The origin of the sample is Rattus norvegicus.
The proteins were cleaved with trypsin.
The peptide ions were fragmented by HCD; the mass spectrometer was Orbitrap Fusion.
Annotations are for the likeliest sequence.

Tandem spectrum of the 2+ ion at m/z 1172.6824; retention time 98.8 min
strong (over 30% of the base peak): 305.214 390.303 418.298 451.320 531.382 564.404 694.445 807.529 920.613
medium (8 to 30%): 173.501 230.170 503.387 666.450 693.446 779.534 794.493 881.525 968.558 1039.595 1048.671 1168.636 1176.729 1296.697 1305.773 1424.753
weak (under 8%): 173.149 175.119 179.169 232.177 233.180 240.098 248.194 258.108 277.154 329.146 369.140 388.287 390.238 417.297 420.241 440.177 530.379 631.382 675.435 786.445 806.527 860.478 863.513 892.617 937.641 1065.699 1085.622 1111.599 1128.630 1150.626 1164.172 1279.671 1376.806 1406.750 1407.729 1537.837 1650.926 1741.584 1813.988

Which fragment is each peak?
- y1 +K[TMTpro], 451.32
- y2 +L, 564.40
- y3 +E, 693.45
- y4 +T, 794.49
- y5 +S, 881.53
- y6 +S, 968.56
- y7 +A, 1039.60
- y8 +E, 1168.64
- y9 +Q, 1296.70
- y10 +Q, 1424.75
- y11 +L, 1537.84
- y12 +L, 1650.93
- y13 +Y, 1813.99
- b1 +[TMTpro]-L, 418.30
- b2 +L, 531.38
- b3 +Y, 694.45
- b4 +L, 807.53
- b5 +L, 920.61
- b6 +Q, 1048.67
- b7 +Q, 1176.73
- b8 +E, 1305.77
- b9 +A, 1376.81
- y3-H2O, 675.44
- y5-H2O, 863.51
- y8-H2O, 1150.63
- y9-NH3, 1279.67
- y10-H2O, 1406.75
- y10-NH3, 1407.73
- a1, 390.30
- a2, 503.39
- a3, 666.45
- a4, 779.53
- a5, 892.62
- precursor-NH3++, 1164.17
- int QE-H2O, 240.10
- int QE, 258.11
- int LY, 277.15
- int QEA, 329.15
- int LYL, 390.24
- whole tag, 305.21

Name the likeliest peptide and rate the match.
[TMTpro]-LLYLLQQEASSTELK[TMTpro] [confident]

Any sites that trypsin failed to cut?
None present.

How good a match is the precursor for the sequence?
With a calculated m/z of 1172.6846, the error comes to -1.9 ppm.

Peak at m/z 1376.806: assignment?
m/z: 1376.806 | Ion: b9 | Description: the first 9 residues (LLYLLQQEA), charge 1+